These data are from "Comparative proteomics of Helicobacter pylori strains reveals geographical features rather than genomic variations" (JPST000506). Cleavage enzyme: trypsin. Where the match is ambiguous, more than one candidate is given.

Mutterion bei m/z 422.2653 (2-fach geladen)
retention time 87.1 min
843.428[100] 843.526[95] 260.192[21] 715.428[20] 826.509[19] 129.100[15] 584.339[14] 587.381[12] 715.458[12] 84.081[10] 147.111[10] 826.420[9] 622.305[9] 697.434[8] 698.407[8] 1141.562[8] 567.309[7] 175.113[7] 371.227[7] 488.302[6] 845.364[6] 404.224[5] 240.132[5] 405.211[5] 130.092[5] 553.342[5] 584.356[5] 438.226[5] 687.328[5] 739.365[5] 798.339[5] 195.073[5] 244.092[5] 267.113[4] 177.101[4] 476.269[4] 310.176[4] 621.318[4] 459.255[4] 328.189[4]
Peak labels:
y1: 147.111
y2: 260.192
y4: 488.302
y5: 587.381
y6: 715.428
b5: 584.339
b6: 697.434
y1-H2O: 129.100
y3-H2O: 371.227
y6-NH3: 698.407
b2-NH3: 240.132
b5-NH3: 567.309
p: 843.526
imm K-NH3: 84.081
Assignment: KQVVELK (99%)
Calculated monoisotopic mass: 842.5226 Da
Error: -7.7 ppm
Explained intensity: 49%
Cleavages seen: 5 of 6
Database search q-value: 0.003
Measured neutral mass: 842.516 Da